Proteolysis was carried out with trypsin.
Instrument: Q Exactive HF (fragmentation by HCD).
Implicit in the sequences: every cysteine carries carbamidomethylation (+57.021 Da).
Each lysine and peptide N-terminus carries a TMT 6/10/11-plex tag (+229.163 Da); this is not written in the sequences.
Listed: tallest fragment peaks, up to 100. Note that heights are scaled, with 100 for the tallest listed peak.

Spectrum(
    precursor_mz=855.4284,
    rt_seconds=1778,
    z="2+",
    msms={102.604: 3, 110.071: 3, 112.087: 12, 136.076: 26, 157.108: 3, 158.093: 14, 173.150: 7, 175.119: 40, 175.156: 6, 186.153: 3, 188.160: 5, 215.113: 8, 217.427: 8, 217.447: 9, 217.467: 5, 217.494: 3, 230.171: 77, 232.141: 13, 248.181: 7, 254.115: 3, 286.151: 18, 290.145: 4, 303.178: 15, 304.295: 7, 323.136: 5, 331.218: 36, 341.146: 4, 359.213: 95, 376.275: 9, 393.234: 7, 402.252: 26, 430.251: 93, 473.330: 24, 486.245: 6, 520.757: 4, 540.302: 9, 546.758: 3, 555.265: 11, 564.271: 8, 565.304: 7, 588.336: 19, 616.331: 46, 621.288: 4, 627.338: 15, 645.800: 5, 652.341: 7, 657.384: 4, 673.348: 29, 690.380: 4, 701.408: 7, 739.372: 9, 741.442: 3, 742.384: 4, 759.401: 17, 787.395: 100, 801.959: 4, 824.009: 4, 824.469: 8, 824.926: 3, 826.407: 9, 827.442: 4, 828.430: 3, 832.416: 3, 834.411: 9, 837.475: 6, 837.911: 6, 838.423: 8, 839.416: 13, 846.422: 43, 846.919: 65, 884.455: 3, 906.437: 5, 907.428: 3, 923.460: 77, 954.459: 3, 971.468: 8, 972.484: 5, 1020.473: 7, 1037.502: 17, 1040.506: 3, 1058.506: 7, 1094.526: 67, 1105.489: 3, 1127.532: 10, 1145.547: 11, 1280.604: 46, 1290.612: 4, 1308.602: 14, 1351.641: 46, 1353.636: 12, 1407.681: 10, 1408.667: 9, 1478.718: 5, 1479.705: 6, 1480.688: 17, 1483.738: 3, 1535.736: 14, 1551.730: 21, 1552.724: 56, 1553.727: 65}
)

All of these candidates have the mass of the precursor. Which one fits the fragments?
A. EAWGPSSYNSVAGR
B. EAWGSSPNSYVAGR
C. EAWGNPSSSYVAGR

Final answer: C, EAWGNPSSSYVAGR. Series b and y, matched ions: 16 for A, 20 for B and 25 for C.

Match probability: 99%
Ions assigned:
b5	787.395
b1	359.213
b2	430.251
y9	923.460
cleaved tag	230.171
y11	1094.526
precursor-NH3^2+	846.919
y13	1351.641
y12	1280.604
b3	616.331
precursor-H2O^2+	846.422
y1	175.119
a1	331.218
b4	673.348
Imm-Y	136.076
y4	402.252
a3	588.336
y3-NH3	286.151
a5	759.401
y10	1037.502
y3	303.178
b10	1308.602
b13	1535.736
y1-NH3	158.093
y2	232.141
Imm-R-NH3	112.087
b9	1145.547
b11	1407.681
b9-H2O	1127.532
y7	739.372
y8	826.407
y2-NH3	215.113
y6	652.341
y5	565.304
y10-NH3	1020.473
b8	1058.506
b12	1478.718
y9-NH3	906.437
PSSSYV internal	621.288
b10-H2O	1290.612
b6	884.455
b7-NH3	954.459
y1-H2O	157.108
b8-H2O	1040.506